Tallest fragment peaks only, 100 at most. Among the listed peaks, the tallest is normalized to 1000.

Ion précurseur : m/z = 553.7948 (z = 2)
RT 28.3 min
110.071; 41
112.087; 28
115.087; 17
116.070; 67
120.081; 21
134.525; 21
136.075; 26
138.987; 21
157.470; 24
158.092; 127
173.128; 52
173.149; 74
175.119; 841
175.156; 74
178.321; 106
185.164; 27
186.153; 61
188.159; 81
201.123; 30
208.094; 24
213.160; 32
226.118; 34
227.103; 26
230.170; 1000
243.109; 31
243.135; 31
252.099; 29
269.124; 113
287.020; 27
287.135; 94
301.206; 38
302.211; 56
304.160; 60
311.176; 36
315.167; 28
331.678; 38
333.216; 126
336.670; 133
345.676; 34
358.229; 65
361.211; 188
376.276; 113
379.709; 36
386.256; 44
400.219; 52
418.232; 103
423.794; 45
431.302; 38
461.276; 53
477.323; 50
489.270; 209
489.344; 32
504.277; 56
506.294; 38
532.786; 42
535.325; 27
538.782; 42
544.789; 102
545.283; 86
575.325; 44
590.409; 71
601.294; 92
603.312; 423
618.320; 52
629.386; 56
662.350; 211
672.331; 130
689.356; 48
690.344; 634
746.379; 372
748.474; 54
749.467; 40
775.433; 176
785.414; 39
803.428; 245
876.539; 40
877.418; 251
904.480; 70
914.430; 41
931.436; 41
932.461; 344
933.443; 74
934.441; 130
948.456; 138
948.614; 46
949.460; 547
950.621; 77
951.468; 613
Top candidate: [TMT6plex]-MGANSLER, very strong
Mods: a TMT 6/10/11-plex tag on the N-terminus
Calculated monoisotopic mass: 1105.5753 Da
Mass error: -0.2 ppm
Share of listed intensity explained: 57%
Bonds covered: 7 of 7
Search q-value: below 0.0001
From protein: Heterogeneous nuclear ribonucleoprotein M (HNRNPM, P52272)
Organism: Homo sapiens
Observed mass: 1105.575 Da
Stretches of unproven order: none
Peaks accounted for:
112.087: Imm-R-17
158.092: y1-17
173.128: int(SL-28)
175.119: y1
201.123: int(SL)
230.170: tag ion
243.109: int(GAN)
243.135: int(LE)
287.135: y2-17
304.160: y2
315.167: int(NSL)
333.216: a1
336.670: y6-17(2+)
361.211: b1
400.219: b2-18
418.232: b2
461.276: a3
489.270: b3
504.277: y4
544.789: prec-18(2+)
545.283: prec-17(2+)
601.294: y5-17
603.312: b4
618.320: y5
662.350: a5
672.331: b5-18
689.356: y6
690.344: b5
746.379: y7
775.433: a6
785.414: b6-18
803.428: b6

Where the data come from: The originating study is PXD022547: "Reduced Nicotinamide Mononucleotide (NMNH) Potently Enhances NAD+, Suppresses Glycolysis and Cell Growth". The sample material stems from Homo sapiens. Cleavage enzyme: trypsin. Setup: Orbitrap Fusion Lumos, HCD.